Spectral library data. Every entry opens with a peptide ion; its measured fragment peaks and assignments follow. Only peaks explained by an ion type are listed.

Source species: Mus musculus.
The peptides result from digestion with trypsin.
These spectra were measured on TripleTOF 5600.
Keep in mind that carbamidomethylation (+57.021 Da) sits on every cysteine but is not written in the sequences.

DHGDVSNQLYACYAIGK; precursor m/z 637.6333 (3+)
129.101 14 y1-18
136.075 32 imm. Y
317.223 23 y3
524.208 41 b5
611.231 18 b6
711.350 23 y6
725.296 33 b7
782.380 68 y7
835.318 15 b8-18
836.328 15 b8-17
853.351 59 b8
945.448 100 y8
966.415 36 b9
Probability correct: 99%